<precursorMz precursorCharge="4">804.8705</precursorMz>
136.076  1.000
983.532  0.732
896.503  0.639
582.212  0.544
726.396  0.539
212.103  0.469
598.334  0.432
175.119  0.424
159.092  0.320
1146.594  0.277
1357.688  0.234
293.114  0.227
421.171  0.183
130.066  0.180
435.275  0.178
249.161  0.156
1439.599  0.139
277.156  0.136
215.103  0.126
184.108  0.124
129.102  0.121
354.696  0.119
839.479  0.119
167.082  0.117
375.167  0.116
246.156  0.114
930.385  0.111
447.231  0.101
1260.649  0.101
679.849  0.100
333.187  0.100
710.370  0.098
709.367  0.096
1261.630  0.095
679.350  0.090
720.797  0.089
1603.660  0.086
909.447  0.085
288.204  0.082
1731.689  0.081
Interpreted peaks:
| m/z | ion |
|---|---|
| 175.119 | y1 +R |
| 288.204 | y2 +L |
| 435.275 | y3 +F |
| 598.334 | y4 +Y |
| 726.396 | y5 +Q |
| 839.479 | y6 +L |
| 896.503 | y7 +G |
| 983.532 | y8 +S |
| 1146.594 | y9 +Y |
| 1260.649 | y10 +N |
| 1357.688 | y11 +P |
| 679.350 | y11++ |
| 1439.599 | b13 |
| 1731.689 | b15 +YE |
| 930.385 | b16++ +Q |
| 709.367 | y5-NH3 |
| 184.108 | PN-CO internal |
| 212.103 | PN internal |
| 215.103 | VD internal |
| 249.161 | LY-CO internal |
| 277.156 | LY internal |
| 293.114 | YE internal |
| 375.167 | PNY internal |
| 421.171 | YEQ internal |
| 136.076 | imm(Y) |
| 159.092 | imm(W) |
| 679.849 | y11++ 13C |
Rank 1: CNSARVDSGCWM[Oxidation]LYEQPNYSGLQYFLR
Match confidence: 80%
Could also be: CNSARVDSGCW[Oxidation]MLYEQPNYSGLQYFLR, 15%
These differ only in where the modification sits.
Protein's organism: Homo sapiens
Observed mass: 3215.453 Da

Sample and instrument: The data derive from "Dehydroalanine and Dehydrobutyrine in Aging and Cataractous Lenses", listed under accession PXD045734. Origin (species): Homo sapiens. The sample: material: lens fiber cells; extract: urea-insoluble fraction; lens region: cortex. Digestion of the proteins employed trypsin. Acquisition: HCD on Q Exactive.